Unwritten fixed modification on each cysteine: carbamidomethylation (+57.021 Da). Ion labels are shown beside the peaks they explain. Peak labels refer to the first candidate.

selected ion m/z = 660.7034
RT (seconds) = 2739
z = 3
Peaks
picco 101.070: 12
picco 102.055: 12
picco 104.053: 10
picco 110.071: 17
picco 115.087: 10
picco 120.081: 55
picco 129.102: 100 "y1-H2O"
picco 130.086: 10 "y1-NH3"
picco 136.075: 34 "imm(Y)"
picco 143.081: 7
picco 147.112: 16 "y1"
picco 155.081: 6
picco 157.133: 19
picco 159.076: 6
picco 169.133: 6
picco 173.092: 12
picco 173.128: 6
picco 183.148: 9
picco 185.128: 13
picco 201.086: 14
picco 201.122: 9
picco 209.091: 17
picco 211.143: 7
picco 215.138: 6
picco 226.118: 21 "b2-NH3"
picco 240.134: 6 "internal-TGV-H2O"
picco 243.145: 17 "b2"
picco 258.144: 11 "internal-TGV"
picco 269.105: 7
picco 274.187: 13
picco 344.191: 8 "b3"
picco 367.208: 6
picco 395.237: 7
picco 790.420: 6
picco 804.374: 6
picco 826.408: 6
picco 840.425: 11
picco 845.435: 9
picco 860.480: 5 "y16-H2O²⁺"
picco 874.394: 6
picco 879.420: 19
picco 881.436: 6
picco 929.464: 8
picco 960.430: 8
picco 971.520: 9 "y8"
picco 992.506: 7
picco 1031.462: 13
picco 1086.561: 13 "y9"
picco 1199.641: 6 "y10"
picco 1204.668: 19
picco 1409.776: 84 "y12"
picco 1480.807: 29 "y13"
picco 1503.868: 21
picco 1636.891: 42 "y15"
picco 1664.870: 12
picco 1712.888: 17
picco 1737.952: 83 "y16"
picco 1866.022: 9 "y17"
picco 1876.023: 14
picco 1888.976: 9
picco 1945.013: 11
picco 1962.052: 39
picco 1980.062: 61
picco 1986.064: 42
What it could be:
1) NKTGVAPIIDVVRSGYYK	99%
Molecular formula: C90H146N24O26 | Precursor error: +2.2 ppm | Matched intensity: 44% | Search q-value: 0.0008 | Neutral mass: 1979.088 Da | Residues whose order the peaks leave open: G4-V5, P7-I8, V11-Y17

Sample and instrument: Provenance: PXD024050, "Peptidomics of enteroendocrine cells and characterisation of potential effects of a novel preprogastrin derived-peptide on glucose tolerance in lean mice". Sample organism: Mus musculus. Data were acquired on peptides that had not been treated with a protease. Instrument used: Q Exactive.